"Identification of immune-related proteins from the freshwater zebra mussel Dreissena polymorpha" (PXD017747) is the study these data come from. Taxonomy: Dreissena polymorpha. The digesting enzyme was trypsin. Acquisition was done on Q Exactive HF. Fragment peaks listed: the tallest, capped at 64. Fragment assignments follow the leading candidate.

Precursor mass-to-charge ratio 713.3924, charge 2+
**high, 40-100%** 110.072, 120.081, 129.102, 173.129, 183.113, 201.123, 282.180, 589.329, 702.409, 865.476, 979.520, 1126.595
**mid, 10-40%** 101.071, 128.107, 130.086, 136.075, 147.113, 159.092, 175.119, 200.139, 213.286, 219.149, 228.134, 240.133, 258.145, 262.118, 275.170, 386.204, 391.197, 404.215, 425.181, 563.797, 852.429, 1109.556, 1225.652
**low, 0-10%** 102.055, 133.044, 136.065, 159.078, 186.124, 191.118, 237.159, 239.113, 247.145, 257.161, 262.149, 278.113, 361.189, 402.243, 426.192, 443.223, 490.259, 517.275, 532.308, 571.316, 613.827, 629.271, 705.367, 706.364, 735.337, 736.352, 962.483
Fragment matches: 101.071 is immonium Q | 102.055 is immonium E | 120.081 is immonium F | 129.102 is y1-H2O | 130.086 is y1-NH3 | 136.075 is immonium Y | 147.113 is y1 | 173.129 is a2 | 183.113 is b2-H2O | 186.124 is internal GK | 201.123 is b2 | 219.149 is internal VF-CO | 247.145 is internal VF | 257.161 is y2-H2O | 258.145 is y2-NH3 | 262.118 is internal FN | 275.170 is y2 | 278.113 is internal NY | 282.180 is b3-H2O | 361.189 is internal VFN | 386.204 is y3-H2O | 391.197 is internal NYL | 404.215 is y3 | 425.181 is internal FNY | 443.223 is internal GKEQ | 490.259 is y8++ | 532.308 is y4 | 563.797 is y9++ | 571.316 is y5-H2O | 589.329 is y5 | 702.409 is y6 | 865.476 is y7 | 962.483 is y8-NH3 | 979.520 is y8 | 1109.556 is y9-NH3 | 1126.595 is y9 | 1225.652 is y10
Best match: VTVFNYLGKEQK
Estimated confidence: 0.99
Chemical formula: C66H104N16O19 | Monoisotopic mass: 1424.7664 Da | Explained intensity: 79% | Cleavages seen: 10 of 11 | Precursor neutral mass: 1424.770 Da